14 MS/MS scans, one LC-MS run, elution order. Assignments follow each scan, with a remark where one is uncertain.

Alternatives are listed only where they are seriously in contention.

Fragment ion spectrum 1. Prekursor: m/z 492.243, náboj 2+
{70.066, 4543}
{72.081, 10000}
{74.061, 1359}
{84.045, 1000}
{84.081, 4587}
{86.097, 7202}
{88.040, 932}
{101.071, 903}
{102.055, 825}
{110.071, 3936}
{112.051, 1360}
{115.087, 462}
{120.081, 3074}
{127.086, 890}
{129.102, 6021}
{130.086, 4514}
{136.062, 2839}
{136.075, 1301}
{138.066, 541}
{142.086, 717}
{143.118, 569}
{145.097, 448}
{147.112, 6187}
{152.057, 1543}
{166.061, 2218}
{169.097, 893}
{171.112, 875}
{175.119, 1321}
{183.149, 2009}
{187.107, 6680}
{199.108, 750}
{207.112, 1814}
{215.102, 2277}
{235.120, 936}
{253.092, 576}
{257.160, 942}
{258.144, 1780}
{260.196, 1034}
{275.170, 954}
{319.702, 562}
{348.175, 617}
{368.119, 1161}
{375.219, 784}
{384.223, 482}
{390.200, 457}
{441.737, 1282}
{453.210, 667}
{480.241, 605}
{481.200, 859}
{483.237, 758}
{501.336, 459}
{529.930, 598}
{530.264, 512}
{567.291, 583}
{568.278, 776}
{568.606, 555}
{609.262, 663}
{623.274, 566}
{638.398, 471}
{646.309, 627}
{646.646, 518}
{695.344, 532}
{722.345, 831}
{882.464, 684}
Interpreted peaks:
ion	m/z
y1 +K	147.112
y2 +Q	275.170
y3 +D	390.200
b1 +[Formyl]-H	166.061
b2 +S	253.092
b3 +D	368.119
b4 +I	481.200
y1-H2O	129.102
y1-NH3	130.086
y2-H2O	257.160
y2-NH3	258.144
a1	138.066
a4	453.210
prec-H2O^2	483.237
imm(Q-NH3)	84.045
imm(K-NH3)	84.081
imm(L/I)	86.097
imm(D)	88.040
imm(Q)	101.071
imm(H)	110.071
What it could be:
1. [Formyl]-HSDIIDQK 90%
Calculated mass: 982.4720 Da | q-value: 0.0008

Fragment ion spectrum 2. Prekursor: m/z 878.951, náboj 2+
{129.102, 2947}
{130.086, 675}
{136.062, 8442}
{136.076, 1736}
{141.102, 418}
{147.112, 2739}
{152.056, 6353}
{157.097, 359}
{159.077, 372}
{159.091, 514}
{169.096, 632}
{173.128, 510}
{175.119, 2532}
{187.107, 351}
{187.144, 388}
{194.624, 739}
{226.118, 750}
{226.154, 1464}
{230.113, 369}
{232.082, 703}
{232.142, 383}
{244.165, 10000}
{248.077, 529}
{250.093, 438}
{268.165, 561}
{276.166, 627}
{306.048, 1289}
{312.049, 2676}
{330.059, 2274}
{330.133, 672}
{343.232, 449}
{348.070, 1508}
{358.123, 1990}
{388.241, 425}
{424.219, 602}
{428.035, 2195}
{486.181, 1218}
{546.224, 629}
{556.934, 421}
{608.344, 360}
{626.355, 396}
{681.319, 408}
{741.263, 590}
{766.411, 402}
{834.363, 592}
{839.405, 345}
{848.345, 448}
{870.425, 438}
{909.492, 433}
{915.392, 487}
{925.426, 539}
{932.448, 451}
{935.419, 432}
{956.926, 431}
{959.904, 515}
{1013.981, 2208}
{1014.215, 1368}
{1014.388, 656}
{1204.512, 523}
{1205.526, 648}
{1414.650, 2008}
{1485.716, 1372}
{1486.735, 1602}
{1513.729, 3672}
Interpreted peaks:
ion	m/z
y1 +K	147.112
y2 +P	244.165
y3 +V	343.232
b3 +[Formyl]-DDV	358.123
b4 +Q	486.181
b9^2	546.224
b10 +L	1204.512
b12 +PI	1414.650
b13 +V	1513.729
y1-H2O	129.102
y1-NH3	130.086
y2-H2O	226.154
prec-NH3^2	870.425
imm(Y)	136.076
b10+i	1205.526
What it could be:
1. [Formyl]-DDVQYGDNRLPIVPK 85%
Calculated mass: 1755.8792 Da | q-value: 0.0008

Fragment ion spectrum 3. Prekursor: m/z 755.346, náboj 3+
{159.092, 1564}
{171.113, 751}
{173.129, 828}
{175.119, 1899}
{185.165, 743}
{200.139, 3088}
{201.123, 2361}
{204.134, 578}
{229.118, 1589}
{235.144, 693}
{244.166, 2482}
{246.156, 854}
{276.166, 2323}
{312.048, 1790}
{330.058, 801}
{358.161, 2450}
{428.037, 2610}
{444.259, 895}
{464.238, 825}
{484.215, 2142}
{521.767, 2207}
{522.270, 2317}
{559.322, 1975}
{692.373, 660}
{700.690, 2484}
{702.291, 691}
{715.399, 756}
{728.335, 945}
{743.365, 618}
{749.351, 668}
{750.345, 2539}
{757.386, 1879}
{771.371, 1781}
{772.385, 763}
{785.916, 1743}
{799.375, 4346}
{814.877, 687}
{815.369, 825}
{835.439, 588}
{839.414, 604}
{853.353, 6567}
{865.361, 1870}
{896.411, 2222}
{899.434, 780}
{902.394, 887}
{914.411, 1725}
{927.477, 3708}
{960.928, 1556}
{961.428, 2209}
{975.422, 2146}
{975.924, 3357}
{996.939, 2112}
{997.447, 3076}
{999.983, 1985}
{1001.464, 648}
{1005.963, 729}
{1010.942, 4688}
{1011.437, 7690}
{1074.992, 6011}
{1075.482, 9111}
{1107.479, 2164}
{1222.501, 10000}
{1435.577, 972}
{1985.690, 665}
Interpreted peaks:
ion	m/z
y2 +KP	244.166
y5 +PFA	559.322
y9^2	521.767
b2 +[Formyl]-SL	229.118
b3 +E	358.161
b8	1107.479
b9 +D	1222.501
b13^2	853.353
b15^2 +PF	975.422
b16^2 +A	1010.942
b17^2 +K	1074.992
y4-H2O	444.259
y8-H2O	927.477
y8-H2O^2	464.238
y13-NH3^2	799.375
a2	201.123
prec-H2O^3	749.351
int AK	200.139
int RDDP	484.215
int PDRDPF	728.335
imm(W)	159.092
y9^2+i	522.270
b15^2+i	975.924
b16^2+i	1011.437
What it could be:
1. [Formyl]-SLEYEWRDDPDRDPFAKP 30%

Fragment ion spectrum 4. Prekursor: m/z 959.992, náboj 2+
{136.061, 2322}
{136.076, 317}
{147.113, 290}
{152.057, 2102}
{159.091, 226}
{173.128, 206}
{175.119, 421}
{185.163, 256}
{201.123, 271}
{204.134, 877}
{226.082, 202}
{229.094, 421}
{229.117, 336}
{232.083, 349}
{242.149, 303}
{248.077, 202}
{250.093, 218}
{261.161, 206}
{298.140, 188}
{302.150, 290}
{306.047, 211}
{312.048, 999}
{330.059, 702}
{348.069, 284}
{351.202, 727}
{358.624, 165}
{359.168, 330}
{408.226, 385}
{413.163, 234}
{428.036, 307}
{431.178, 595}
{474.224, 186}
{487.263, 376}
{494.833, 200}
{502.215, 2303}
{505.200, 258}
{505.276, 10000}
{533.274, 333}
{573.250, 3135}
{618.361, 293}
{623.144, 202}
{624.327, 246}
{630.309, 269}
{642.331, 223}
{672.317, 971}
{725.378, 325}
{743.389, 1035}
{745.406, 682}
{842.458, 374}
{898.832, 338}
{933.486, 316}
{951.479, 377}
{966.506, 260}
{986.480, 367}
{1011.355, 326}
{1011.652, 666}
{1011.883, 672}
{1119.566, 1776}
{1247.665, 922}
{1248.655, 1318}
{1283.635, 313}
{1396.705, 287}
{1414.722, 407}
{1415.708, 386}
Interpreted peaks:
ion	m/z
y1 +K	147.113
y2 +G	204.134
y3 +F	351.202
y4 +G	408.226
y5 +P	505.276
y6 +I	618.361
y9 +EVS	933.486
y11 +GE	1119.566
y12 +K	1247.665
y12^2	624.327
b2 +[Formyl]-SI	229.117
b4 +SD	431.178
b5 +A	502.215
b6 +A	573.250
b7 +V	672.317
b10 +KGE	986.480
b14	1414.722
b3-H2O	298.140
b4-H2O	413.163
b14-H2O	1396.705
a2	201.123
prec-NH3^2	951.479
int AAV	242.149
int PGF	302.150
int PGFG	359.168
What it could be:
1. [Formyl]-SISDAAVKGEEVSIPGFGK 90%
Calculated mass: 1917.9684 Da | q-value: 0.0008

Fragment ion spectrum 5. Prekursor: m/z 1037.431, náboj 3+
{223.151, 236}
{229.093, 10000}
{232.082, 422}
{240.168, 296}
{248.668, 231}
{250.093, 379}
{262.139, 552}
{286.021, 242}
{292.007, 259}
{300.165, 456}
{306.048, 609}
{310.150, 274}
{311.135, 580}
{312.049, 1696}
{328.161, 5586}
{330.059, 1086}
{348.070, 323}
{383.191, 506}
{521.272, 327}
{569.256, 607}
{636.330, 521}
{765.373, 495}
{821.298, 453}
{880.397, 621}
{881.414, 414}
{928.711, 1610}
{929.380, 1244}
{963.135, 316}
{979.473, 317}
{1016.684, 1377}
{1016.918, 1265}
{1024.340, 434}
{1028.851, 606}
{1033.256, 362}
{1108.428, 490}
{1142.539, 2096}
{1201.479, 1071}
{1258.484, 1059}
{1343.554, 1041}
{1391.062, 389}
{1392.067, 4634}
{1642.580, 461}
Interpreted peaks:
ion	m/z
y2 +DK	262.139
y26^2	1343.554
y27^2 +P	1392.067
b2 +NN	229.093
b3 +V	328.161
b3-H2O	310.150
b3-NH3	311.135
a3	300.165
int PGID	383.191
int PGIDAD	569.256
What it could be:
1. NNVPGIDADCGGACACATCHVYVDEAWLDK 60%

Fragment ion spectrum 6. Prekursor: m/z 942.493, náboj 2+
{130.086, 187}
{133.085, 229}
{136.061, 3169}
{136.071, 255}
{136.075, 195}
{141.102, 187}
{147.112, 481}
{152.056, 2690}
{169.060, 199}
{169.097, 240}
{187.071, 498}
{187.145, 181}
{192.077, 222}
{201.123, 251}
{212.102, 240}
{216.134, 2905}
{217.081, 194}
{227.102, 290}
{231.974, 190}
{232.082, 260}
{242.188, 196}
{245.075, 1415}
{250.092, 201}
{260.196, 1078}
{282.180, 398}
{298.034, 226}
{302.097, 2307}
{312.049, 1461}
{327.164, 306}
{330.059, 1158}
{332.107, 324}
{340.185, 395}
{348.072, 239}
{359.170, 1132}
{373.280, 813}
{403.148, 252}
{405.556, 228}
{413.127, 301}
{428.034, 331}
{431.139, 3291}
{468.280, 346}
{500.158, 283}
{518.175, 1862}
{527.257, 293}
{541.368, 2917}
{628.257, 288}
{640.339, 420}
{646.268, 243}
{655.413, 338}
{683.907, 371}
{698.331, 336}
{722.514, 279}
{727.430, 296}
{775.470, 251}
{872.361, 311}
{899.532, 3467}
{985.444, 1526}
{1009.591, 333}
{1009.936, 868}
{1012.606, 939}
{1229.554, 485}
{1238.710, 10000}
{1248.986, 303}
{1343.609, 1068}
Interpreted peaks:
ion	m/z
y1 +K	147.112
y2 +L	260.196
y3 +L	373.280
y5 +PA	541.368
y6 +N	655.413
y8 +PF	899.532
y11 +PEL	1238.710
y12^2 +K	683.907
b2 +[Formyl]-SA	187.071
b3 +D	302.097
b4 +E	431.139
b5 +S	518.175
b6 +K	646.268
b8 +PE	872.361
b9 +L	985.444
b12 +PFN	1343.609
y1-NH3	130.086
y2-H2O	242.188
b2-H2O	169.060
b4-H2O	413.127
b5-H2O	500.158
b6-H2O	628.257
a4	403.148
int PA-CO	141.102
int PA	169.097
int NP	212.102
int SK	216.134
int ES	217.081
int PE	227.102
int DE	245.075
int PAL	282.180
int DES	332.107
int PEL	340.185
int PFN	359.170
int KPEL	468.280
int PFNPA	527.257
What it could be:
1. [Formyl]-SADESKPELPFNPALLK 85%
Calculated mass: 1882.9676 Da | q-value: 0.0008

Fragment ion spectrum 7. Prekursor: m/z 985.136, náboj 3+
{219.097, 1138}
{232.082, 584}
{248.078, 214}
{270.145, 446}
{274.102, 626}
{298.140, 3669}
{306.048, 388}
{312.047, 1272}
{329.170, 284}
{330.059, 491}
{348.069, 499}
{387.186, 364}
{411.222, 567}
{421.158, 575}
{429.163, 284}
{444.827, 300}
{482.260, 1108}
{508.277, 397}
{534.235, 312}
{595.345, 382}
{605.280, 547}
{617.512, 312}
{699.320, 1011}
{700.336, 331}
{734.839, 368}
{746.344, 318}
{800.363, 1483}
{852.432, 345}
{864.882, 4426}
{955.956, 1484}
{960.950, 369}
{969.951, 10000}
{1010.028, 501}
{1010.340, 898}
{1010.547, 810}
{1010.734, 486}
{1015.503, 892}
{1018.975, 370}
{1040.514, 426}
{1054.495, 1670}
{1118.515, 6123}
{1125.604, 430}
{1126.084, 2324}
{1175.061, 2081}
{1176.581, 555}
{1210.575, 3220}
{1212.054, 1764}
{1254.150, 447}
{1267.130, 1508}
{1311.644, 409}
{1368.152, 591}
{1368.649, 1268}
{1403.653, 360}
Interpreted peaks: no assignments
What it could be: no reliable match

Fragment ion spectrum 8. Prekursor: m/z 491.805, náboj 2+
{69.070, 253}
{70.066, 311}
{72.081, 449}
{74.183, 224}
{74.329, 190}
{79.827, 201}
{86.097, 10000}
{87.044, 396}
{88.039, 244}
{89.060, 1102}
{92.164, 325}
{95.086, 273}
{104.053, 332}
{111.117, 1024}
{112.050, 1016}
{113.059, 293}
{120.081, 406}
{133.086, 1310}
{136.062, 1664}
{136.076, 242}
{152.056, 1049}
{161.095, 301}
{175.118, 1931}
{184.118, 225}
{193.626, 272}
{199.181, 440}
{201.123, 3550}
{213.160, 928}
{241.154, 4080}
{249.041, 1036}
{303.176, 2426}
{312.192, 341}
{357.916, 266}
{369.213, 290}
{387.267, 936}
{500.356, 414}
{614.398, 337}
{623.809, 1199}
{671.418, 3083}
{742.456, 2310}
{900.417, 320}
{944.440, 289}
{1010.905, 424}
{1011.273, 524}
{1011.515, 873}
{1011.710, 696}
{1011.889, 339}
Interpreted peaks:
ion	m/z
y1 +R	175.118
y3 +LV	387.267
y4 +I	500.356
y5 +N	614.398
y6 +G	671.418
y7 +A	742.456
b2 +[Formyl]-VL	241.154
b3 +A	312.192
b4 +G	369.213
a2	213.160
imm(V)	72.081
imm(L/I)	86.097
What it could be:
1. [Formyl]-VLAGNILVR 85%
Calculated mass: 981.5971 Da | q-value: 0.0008

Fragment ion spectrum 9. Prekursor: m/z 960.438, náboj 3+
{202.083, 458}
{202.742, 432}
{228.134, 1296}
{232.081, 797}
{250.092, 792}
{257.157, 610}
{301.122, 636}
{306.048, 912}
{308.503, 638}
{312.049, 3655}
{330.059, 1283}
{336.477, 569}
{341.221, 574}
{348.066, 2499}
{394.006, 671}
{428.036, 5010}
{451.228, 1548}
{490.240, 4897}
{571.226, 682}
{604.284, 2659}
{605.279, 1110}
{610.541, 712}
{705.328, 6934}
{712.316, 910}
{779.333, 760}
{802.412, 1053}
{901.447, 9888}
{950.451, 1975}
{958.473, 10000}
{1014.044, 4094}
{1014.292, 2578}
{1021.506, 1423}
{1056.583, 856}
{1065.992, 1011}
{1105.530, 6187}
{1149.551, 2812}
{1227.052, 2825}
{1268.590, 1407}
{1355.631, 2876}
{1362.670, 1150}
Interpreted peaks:
ion	m/z
y3 +PW[Dioxidation]R	490.240
y4 +N	604.284
y5 +T	705.328
y7 +PV	901.447
y7^2	451.228
y8 +G	958.473
y9 +F	1105.530
y10 +Y	1268.590
y11 +S	1355.631
b2 +LN	228.134
b3 +L	341.221
b7	802.412
int SN	202.083
What it could be:
1. LNLDQFAM[Oxidation]GSSNETSYFGPVTNPW[Dioxidation]R 40%

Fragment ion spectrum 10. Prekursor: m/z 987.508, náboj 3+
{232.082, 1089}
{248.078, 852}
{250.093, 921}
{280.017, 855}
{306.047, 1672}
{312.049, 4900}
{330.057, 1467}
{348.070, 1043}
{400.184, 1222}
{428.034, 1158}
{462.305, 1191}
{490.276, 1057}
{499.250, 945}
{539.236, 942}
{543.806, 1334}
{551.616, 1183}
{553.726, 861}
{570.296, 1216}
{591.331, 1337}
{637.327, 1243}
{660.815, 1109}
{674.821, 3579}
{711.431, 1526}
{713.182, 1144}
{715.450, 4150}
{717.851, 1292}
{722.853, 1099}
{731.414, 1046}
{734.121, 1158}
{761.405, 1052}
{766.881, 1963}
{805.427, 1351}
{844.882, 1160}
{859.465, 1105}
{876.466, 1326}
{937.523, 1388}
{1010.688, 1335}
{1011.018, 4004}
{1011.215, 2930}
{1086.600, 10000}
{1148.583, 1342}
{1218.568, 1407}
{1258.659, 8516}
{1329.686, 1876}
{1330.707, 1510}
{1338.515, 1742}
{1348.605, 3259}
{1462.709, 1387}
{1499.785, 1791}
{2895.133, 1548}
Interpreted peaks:
ion	m/z
y5	591.331
y7 +DV	805.427
y8 +A	876.466
y10 +PL	1086.600
y10^2	543.806
y12 +GD	1258.659
y13 +A	1329.686
y15 +AV	1499.785
b4	400.184
b5 +V	499.250
b6 +A	570.296
b13	1348.605
b13^2	674.821
b15^2 +IA	766.881
b14-NH3^2	722.853
What it could be:
1. DVGQVAVGRYGDMIAVAGDPLADVTTLEK 90%
Calculated mass: 2959.4961 Da | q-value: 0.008

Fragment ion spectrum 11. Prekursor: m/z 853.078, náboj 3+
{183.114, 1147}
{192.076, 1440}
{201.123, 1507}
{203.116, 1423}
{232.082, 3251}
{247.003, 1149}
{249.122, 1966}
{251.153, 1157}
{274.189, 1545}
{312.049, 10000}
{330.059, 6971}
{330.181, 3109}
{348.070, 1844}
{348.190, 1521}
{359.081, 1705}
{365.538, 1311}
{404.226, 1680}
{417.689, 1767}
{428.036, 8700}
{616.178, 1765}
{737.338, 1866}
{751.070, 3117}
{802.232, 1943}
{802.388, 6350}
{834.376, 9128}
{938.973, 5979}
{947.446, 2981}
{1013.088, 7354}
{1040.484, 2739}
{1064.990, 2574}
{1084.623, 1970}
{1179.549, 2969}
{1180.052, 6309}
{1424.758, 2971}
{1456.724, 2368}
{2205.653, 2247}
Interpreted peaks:
ion	m/z
y4	404.226
y7 +PW[Dioxidation]D	834.376
y7^2	417.689
y8 +L	947.446
y13	1456.724
y16^2 +PWH	938.973
b2 +VT	201.123
b3 +F	348.190
b2-H2O	183.114
b3-H2O	330.181
What it could be:
1. VTFMSDPWHPELAVLPW[Dioxidation]DATGR 40%

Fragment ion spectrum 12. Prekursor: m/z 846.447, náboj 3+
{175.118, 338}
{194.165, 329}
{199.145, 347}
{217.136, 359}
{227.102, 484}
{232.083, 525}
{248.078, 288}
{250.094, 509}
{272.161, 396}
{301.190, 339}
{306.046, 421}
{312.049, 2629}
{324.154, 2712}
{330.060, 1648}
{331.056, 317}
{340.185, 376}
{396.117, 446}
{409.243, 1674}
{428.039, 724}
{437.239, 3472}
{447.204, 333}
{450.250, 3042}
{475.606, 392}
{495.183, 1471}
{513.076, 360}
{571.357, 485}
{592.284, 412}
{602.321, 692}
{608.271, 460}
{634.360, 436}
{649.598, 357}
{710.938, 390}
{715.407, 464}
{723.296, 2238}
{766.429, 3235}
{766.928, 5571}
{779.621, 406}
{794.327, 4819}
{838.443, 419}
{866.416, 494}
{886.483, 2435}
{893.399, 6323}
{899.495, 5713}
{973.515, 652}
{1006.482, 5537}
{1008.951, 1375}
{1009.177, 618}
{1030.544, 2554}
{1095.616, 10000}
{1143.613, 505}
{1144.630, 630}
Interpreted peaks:
ion	m/z
y1 +R	175.118
y5	602.321
y6 +I	715.407
y8 +PS	899.495
y8^2	450.250
y10 +PV	1095.616
y14^2	766.429
b3 +[Formyl]-DDH	396.117
b4 +V	495.183
b5 +L	608.271
b6 +D	723.296
b7 +A	794.327
b8 +V	893.399
b8^2	447.204
b9 +L	1006.482
int PE	227.102
int SIA	272.161
int PPE	324.154
int PEI	340.185
int LPPE	437.239
y14^2+i	766.928
What it could be:
1. [Formyl]-DDHVLDAVLPPEIPVPSIAEVQR 60%

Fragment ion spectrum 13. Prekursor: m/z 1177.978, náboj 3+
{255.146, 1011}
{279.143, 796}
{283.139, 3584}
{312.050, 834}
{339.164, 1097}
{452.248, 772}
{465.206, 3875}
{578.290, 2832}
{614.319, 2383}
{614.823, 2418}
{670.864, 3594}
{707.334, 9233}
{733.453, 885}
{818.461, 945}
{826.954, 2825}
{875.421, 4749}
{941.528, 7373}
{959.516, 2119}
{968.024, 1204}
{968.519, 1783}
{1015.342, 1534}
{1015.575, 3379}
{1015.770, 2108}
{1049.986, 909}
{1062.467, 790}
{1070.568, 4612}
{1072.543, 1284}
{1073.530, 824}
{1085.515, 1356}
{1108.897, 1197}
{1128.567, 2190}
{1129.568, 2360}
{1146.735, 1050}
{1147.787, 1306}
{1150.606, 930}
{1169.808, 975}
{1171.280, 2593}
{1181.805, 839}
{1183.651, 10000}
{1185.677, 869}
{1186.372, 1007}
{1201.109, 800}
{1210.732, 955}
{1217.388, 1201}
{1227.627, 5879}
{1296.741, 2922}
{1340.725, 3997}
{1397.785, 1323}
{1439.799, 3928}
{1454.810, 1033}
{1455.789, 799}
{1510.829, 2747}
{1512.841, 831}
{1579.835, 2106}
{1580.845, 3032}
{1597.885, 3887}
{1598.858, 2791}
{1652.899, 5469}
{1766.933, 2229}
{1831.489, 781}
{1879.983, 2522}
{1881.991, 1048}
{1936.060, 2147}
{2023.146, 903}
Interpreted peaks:
ion	m/z
y9	941.528
y10 +E	1070.568
y11 +I	1183.651
y12 +I	1296.741
y13 +T	1397.785
y14 +G	1454.810
y16 +PT	1652.899
y16^2	826.954
y17 +N	1766.933
y19^2 +PA	968.024
b2 +[Formyl]-HL	279.143
b4 +AD	465.206
b5 +L	578.290
b6 +E	707.334
b8 +PA	875.421
b11 +PVG	1128.567
b12 +V	1227.627
b12^2	614.319
b13 +I	1340.725
b13^2	670.864
b14 +V	1439.799
b15 +A	1510.829
b19	1879.983
y19-NH3^2	959.516
b16-H2O	1579.835
int PAN	283.139
b12^2+i	614.823
y19^2+i	968.519
b11+i	1129.568
b16-H2O+i	1580.845
What it could be:
1. [Formyl]-HLADLEPAPVGVIVASPANPTGTIIEPAELEAIAK 30%

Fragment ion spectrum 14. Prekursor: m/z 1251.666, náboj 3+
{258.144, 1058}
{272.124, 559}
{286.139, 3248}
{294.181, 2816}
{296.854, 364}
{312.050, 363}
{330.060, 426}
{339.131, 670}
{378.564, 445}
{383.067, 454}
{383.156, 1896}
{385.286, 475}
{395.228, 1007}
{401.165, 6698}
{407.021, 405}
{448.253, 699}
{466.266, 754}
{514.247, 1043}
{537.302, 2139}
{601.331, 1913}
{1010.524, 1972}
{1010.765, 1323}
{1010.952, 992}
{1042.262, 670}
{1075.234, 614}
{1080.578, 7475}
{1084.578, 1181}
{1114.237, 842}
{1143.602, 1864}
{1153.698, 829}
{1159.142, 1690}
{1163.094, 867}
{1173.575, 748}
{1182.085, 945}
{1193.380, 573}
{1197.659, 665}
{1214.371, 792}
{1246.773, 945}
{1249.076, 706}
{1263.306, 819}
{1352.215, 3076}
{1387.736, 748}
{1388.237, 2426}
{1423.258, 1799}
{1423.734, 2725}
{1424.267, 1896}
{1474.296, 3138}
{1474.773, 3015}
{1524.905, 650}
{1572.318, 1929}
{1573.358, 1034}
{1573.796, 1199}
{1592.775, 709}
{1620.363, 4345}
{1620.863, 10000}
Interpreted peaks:
ion	m/z
y5	601.331
y10	1084.578
y11 +L	1197.659
y22^2	1159.142
y26^2	1352.215
y27^2 +A	1387.736
y28^2 +A	1423.258
y32^2	1620.363
b3 +[Formyl]-TGV	286.139
b4 +D	401.165
b5 +L	514.247
b4-H2O	383.156
a3	258.144
int GVD	272.124
int PPV	294.181
int PPVT	395.228
int PPVTA	466.266
int PPVTAA	537.302
y32^2+i	1620.863
What it could be:
1. [Formyl]-TGVDLPPVTAAPSSDLNGLLRDAPIGLPGLSEPETVR 30%

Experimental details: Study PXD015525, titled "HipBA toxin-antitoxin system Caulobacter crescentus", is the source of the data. The sample derives from Caulobacter vibrioides NA1000. Cells lysed by pressure disruption, TCA/acetone protein precipitation, Lys-C/trypsin digestion, SCX fractionation, Fe-IMAC phosphopeptide enrichment; nano-LC C18 reversed phase, Q Exactive data-dependent MS/MS, positive mode. Recorded for this sample: strain: NA1000; material: cells; genotype: wild type; time: exponential phase; medium: PYE; extract: SCX fraction, IMAC phosphopeptide enrichment. The digest was prepared with trypsin. Fragment spectra were generated by HCD and measured on Q Exactive.